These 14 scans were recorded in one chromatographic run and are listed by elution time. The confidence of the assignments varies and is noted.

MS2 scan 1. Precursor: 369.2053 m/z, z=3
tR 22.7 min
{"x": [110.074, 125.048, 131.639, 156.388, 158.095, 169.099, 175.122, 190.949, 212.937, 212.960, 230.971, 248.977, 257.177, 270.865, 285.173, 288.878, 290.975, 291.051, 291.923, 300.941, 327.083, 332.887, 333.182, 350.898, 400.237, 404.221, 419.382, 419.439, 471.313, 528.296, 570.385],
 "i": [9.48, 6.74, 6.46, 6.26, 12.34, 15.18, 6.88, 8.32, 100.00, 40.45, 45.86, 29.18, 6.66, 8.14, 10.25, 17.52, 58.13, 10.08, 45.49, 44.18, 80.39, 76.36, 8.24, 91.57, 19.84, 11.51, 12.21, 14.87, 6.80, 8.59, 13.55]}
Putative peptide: NALAAHQPQR, 0.85
Calculated mass: 1104.5788 Da
Source protein: Exodeoxyribonuclease 7 large subunit (xseA, A0A291KHF5)
Precursor neutral mass: 1104.594 Da
Explained peaks: 110.074 Imm-H, 158.095 a2, 175.122 y1, 285.173 y2-H2O, 333.182 y5^2, 400.237 y3, 404.221 y7^2, 528.296 y4

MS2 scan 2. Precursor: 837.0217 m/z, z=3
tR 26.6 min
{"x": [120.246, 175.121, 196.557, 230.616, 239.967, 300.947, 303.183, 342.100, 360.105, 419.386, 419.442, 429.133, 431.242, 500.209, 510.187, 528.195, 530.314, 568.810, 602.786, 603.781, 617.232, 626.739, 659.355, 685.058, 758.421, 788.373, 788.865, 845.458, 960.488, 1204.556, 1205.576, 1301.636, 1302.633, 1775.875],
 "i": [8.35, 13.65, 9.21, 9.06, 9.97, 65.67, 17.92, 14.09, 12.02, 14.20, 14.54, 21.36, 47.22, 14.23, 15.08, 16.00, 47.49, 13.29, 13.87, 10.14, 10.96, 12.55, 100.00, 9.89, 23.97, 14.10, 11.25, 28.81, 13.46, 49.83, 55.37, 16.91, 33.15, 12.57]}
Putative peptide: no peptide assigned
Precursor neutral mass: 2508.043 Da

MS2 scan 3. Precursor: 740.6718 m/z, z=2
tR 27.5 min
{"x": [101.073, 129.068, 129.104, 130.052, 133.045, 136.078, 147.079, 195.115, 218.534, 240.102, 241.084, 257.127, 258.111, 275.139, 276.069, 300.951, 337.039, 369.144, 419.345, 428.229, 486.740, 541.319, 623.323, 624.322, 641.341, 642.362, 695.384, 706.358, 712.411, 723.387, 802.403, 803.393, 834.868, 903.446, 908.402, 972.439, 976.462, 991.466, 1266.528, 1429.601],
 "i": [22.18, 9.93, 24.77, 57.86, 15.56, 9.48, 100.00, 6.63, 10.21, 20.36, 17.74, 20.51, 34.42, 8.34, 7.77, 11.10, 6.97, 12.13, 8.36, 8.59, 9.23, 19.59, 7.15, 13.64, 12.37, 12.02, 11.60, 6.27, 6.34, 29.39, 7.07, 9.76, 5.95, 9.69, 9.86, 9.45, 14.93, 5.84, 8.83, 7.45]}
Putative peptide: unknown
Precursor neutral mass: 1479.329 Da

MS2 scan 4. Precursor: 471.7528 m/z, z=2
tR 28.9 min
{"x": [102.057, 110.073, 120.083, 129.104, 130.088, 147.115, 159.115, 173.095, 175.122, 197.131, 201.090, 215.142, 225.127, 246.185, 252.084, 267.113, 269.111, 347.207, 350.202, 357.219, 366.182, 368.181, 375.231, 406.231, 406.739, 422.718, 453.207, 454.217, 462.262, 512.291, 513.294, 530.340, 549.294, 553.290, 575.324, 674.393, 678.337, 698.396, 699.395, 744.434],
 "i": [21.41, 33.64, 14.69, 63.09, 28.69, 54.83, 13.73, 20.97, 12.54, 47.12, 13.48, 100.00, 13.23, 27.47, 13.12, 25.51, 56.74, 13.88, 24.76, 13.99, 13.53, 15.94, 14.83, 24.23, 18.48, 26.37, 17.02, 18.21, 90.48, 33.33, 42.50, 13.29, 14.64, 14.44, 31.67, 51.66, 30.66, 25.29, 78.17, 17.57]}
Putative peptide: MHVIDTAR, 0.90
Calculated mass: 941.4753 Da
Source protein: Putative TetR family transcriptional regulator (BTBSAS_140061, A0A1D2KRU2)
Precursor neutral mass: 941.491 Da
Explained peaks: 110.073 Imm-H, 175.122 y1, 269.111 b2, 347.207 y3, 368.181 b3, 406.231 y7^2, 575.324 y5, 674.393 y6

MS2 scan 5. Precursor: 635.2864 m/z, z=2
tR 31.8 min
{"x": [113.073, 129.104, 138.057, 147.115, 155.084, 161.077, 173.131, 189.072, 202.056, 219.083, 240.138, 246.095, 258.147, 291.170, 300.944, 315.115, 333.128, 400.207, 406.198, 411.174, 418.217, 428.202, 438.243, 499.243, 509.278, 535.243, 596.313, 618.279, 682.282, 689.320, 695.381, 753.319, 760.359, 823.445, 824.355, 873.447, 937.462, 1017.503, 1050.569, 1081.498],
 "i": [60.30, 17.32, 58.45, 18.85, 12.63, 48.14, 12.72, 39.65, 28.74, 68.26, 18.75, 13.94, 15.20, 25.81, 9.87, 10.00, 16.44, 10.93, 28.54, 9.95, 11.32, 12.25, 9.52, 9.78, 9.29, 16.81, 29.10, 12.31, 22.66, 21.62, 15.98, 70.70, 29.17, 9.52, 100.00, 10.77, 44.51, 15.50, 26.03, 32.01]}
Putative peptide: unassigned
Precursor neutral mass: 1268.558 Da

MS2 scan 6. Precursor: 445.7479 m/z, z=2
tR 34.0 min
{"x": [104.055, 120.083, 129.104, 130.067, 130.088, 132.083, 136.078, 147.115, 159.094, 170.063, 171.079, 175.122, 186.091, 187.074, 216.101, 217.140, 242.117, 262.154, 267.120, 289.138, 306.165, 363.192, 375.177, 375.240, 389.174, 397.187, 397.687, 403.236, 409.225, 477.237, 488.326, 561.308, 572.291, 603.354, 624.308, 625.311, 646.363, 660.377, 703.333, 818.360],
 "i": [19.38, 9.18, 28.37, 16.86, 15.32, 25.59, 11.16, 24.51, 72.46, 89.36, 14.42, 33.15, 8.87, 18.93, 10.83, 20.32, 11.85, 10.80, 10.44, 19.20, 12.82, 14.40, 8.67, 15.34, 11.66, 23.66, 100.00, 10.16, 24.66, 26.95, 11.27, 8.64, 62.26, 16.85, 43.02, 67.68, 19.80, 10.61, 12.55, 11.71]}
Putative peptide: MITQEIR, 0.30
Precursor neutral mass: 889.481 Da
Explained peaks: 104.055 Imm-M, 175.122 y1, 217.140 a2, 646.363 y5

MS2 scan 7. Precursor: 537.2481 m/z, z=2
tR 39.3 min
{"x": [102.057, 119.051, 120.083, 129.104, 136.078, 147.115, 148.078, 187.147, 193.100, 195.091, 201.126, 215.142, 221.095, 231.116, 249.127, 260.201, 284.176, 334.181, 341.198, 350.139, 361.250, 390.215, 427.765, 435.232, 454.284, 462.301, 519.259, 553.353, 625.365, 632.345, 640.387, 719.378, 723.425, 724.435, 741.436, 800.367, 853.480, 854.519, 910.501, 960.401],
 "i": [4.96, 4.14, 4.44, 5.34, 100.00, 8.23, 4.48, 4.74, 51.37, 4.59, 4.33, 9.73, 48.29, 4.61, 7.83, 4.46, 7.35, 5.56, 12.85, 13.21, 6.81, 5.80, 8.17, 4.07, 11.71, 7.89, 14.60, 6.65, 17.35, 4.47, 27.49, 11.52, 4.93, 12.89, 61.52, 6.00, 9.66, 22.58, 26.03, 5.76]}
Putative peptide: IC[Carbamidomethyl]DEYFAR, 0.45
Precursor neutral mass: 1072.482 Da
Explained peaks: 120.083 Imm-F, 136.078 Imm-Y, 800.367 y6, 960.401 y7

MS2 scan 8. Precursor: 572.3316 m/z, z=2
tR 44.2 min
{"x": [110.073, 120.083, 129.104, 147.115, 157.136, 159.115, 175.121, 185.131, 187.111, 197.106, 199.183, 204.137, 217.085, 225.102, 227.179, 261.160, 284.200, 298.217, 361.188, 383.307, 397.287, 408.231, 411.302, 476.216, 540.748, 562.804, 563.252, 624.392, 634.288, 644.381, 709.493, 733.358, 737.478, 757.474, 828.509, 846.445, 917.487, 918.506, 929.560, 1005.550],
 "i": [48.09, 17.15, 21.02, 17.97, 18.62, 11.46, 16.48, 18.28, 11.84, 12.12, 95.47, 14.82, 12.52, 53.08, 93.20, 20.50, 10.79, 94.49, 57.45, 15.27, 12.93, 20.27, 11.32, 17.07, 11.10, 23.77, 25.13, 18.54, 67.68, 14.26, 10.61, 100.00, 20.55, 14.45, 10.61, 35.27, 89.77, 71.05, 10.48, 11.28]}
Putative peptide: unassigned
Precursor neutral mass: 1142.649 Da

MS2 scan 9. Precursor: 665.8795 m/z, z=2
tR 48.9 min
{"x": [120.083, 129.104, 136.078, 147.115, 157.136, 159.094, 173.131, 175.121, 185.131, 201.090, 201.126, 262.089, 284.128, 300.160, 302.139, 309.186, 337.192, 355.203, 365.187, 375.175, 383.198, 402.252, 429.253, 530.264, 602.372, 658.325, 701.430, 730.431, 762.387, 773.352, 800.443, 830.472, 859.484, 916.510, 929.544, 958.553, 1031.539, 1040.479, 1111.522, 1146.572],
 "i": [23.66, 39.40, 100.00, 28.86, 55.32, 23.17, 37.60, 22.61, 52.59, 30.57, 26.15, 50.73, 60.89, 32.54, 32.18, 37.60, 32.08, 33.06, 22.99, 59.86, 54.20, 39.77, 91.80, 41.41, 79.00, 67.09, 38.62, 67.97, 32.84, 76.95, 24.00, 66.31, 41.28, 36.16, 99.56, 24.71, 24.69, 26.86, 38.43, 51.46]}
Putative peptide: unassigned
Precursor neutral mass: 1329.744 Da

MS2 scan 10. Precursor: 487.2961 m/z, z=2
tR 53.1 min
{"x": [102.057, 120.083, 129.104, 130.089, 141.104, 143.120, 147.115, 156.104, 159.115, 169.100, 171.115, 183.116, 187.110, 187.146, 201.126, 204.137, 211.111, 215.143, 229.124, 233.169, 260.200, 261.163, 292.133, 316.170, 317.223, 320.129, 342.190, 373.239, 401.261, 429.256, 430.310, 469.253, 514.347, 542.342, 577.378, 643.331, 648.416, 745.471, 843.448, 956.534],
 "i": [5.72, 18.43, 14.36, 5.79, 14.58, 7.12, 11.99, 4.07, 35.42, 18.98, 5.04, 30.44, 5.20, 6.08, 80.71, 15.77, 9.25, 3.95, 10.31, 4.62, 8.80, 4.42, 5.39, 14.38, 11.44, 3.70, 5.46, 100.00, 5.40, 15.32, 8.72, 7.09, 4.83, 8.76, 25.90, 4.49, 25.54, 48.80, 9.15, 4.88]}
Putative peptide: EVPAFLLGK, 0.99
Calculated mass: 972.5644 Da
Precursor neutral mass: 972.578 Da
Explained peaks: 102.057 a1, 120.083 Imm-F, 129.104 y1-H2O, 130.089 y1-NH3, 141.104 int(PA-CO), 143.120 int(LG-CO), 147.115 y1, 169.100 int(PA), 171.115 int(LG), 187.110 y2-NH3, 201.126 a2, 204.137 y2, 211.111 b2-H2O, 229.124 b2, 233.169 int(FL-CO), 261.163 int(FL), 316.170 int(PAF), 317.223 y3, 373.239 y7^2, 429.256 int(PAFL), 430.310 y4, 542.342 int(PAFLL), 577.378 y5, 648.416 y6, 745.471 y7

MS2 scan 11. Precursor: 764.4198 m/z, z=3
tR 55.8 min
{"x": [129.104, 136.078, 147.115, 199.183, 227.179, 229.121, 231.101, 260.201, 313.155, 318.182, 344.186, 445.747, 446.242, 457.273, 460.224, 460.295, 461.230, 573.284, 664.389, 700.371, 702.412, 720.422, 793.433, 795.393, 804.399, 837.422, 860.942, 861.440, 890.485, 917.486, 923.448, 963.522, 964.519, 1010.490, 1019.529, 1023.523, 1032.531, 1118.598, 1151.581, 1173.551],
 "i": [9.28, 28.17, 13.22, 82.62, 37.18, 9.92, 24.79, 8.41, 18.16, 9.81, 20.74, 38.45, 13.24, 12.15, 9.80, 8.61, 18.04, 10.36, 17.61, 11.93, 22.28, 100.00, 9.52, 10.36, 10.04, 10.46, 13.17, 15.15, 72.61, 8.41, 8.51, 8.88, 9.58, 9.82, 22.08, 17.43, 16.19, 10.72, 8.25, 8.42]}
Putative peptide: no confident match
Precursor neutral mass: 2290.238 Da

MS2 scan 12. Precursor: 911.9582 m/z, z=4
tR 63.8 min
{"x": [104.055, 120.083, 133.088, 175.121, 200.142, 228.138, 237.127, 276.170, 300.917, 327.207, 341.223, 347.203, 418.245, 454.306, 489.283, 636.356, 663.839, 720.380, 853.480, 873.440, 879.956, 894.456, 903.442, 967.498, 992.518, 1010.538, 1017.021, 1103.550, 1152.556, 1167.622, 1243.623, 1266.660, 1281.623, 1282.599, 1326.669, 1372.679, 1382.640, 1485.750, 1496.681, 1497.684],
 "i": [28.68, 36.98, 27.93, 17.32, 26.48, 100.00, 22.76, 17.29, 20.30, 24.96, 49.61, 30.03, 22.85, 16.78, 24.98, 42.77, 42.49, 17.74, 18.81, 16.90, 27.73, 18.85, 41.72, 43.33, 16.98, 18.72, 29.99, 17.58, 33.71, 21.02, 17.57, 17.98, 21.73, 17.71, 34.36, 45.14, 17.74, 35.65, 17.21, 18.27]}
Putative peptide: no reliable match
Precursor neutral mass: 3643.804 Da

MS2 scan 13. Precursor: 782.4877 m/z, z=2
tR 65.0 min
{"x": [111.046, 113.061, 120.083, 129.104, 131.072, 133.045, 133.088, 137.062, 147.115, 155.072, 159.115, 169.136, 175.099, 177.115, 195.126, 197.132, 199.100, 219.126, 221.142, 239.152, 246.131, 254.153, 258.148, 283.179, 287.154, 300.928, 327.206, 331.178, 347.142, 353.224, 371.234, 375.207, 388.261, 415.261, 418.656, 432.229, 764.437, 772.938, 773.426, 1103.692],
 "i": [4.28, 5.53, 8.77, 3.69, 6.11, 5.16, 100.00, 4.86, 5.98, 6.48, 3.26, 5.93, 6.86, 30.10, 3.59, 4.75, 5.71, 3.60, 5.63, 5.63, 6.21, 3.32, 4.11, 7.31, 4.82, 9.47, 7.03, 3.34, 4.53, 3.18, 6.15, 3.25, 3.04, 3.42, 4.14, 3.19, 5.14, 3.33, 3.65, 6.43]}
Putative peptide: unknown
Precursor neutral mass: 1562.961 Da

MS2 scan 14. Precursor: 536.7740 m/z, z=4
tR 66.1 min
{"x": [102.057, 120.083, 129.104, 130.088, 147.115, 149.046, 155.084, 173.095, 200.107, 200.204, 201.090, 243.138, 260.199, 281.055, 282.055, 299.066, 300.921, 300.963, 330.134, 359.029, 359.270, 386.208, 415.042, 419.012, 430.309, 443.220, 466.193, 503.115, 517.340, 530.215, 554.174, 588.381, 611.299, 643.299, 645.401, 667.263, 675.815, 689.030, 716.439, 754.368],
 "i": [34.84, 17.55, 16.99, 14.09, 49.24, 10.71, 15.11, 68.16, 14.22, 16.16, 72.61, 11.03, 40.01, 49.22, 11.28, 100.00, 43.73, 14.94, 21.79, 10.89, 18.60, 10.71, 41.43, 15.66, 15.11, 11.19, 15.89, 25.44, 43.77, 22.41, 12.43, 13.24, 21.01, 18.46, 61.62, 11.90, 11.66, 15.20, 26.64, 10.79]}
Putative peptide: unidentified
Precursor neutral mass: 2143.067 Da

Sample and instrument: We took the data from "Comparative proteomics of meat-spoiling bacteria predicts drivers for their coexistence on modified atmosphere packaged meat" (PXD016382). Proteolysis was carried out with trypsin. Instrument: Q Exactive HF-X; fragmentation: HCD.